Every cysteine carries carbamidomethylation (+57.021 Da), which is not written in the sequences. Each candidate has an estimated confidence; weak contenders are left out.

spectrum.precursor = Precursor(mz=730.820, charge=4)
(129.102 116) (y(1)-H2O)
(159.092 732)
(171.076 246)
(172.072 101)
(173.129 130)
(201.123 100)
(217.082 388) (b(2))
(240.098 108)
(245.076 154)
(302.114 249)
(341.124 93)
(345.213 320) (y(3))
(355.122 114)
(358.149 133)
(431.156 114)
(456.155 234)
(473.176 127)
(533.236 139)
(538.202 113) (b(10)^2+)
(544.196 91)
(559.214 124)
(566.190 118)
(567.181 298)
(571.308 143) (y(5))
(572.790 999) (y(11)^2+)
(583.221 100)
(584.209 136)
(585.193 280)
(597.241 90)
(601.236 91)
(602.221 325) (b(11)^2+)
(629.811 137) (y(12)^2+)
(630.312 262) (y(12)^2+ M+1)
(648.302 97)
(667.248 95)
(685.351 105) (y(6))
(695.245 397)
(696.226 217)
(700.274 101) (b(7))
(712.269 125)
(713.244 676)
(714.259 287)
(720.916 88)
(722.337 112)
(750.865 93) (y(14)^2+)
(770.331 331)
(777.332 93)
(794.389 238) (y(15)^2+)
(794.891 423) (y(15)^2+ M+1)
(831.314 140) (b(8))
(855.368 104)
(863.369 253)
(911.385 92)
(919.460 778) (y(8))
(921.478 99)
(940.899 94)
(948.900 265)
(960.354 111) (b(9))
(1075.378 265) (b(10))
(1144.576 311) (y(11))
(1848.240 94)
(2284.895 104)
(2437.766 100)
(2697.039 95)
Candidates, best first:
#1 TDSGMHAMEDQESLENPGAPHNPEPTK isolated at M+1 | 90%
Modified residues: none
Chemical formula: C119H183N35O47S2
Monoisotopic mass: 2918.2447 Da
Share of listed intensity explained: 40%
Backbone bonds with an ion: 14 of 26
Protein match: Protein phosphatase Slingshot homolog 2 (SSH2, Q76I76)
Protein positions: 1295-1321
Protein's organism: Homo sapiens
Precursor neutral mass: 2919.251 Da (M+1 peak)
Order not shown by the fragments: T1-D2, S3-A7, L14-E15, P17-A19, P20-H21, P23-E24, P25-K27

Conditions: Source species: Homo sapiens. Proteolytic enzyme: trypsin. Fragmentation type: HCD.